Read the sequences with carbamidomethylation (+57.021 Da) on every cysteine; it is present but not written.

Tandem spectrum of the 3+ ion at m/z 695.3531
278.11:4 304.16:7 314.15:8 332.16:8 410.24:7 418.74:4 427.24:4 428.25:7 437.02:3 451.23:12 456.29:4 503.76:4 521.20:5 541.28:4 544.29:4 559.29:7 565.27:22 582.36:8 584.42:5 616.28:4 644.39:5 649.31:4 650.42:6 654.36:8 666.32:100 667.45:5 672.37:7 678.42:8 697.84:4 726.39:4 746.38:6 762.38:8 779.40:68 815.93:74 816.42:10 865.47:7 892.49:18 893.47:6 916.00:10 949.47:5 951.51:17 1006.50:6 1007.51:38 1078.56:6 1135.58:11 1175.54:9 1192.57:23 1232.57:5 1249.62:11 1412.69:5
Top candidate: IMSLGGLYNGADLLTNFER
P(correct): 99%
Close rivals: none
Modifications: none
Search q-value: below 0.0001
Species: Myxococcus xanthus
Observed mass: 2083.037 Da
Peak assignments: 278.11 = YN internal | 304.16 = y2 | 314.15 = b3-H2O | 332.16 = b3 | 427.24 = b4-H2O | 451.23 = y3 | 541.28 = b6-H2O | 559.29 = b6 | 565.27 = y4 | 649.31 = y5-NH3 | 654.36 = b7-H2O | 666.32 = y5 | 672.37 = b7 | 697.84 = y12-H2O++ | 762.38 = y6-NH3 | 779.40 = y6 | 892.49 = y7 | 949.47 = b9 | 1006.50 = b10 | 1007.51 = y8 | 1078.56 = y9 | 1135.58 = y10 | 1175.54 = b12-NH3 | 1192.57 = b12 | 1232.57 = y11-NH3 | 1249.62 = y11 | 1412.69 = y12

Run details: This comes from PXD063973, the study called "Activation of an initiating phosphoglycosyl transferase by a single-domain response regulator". Sample origin: Myxococcus xanthus DK 1622. Digestion: trypsin. Fragment spectra were generated by HCD and measured on Orbitrap Exploris 480.